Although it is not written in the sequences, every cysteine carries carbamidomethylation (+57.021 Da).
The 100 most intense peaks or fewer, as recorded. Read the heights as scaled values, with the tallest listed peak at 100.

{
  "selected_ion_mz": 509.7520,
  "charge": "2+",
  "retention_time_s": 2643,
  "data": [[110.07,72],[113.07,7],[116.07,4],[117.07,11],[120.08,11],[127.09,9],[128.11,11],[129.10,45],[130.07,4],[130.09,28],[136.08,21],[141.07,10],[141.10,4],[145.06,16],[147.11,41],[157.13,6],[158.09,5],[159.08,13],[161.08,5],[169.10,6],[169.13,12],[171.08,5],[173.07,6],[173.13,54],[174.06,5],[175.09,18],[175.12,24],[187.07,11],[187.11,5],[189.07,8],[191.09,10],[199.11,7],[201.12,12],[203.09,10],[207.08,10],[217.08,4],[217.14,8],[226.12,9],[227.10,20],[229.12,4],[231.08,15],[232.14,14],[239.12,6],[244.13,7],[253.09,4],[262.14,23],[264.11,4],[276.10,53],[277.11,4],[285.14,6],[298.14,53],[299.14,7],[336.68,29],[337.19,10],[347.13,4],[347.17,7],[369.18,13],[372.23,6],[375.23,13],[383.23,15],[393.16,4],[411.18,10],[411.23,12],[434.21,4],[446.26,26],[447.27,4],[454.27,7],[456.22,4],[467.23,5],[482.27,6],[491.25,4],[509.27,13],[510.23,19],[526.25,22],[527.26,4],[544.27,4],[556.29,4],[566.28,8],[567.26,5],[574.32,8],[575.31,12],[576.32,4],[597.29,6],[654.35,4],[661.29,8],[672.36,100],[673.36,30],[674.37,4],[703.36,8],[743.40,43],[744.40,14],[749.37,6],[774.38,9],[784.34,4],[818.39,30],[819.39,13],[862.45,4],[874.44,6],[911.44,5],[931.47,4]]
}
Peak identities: 117.07 a2, 129.10 y1-H2O, 130.09 y1-NH3, 145.06 b2, 147.11 y1, 244.13 y2-H2O, 262.14 y2, 276.10 b3, 277.11 b3+i, 298.14 internal APE, 299.14 internal APE+i, 336.68 y6^2, 337.19 y6^2+i, 369.18 internal APEA, 375.23 y3, 411.23 internal PEAI, 446.26 y4, 447.27 y4+i, 526.25 internal PEAID, 527.26 internal PEAID+i, 575.31 y5, 654.35 y6-H2O, 672.36 y6, 673.36 y6+i, 674.37 y6+2i, 743.40 y7, 744.40 y7+i, 874.44 y8, 931.47 y9
Sequence: SGMAPEAIDK
Confidence in the match: almost certain, 99%
Lower-ranked matches: none close
Mods: none
Elemental formula: C42H71N11O16S
Calculated monoisotopic mass: 1017.4801 Da
Share of listed intensity explained: 47%
Cleavages seen: 9 of 9
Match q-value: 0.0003
From protein: Glucose-6-phosphate isomerase (778462, Q2F5I6)
Species: Bombyx mori
Neutral mass: 1017.489 Da
Order not fixed by the main ion series: none

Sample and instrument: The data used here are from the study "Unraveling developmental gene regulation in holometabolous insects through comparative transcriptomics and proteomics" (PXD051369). In terms of species, the sample is from Bombyx mori. Conditions of this sample: material: whole animal; time: egg, freshly laid (white); stage: egg. Proteolytic enzyme: trypsin. The instrument in this experiment was Orbitrap Exploris 480; ions were fragmented by HCD.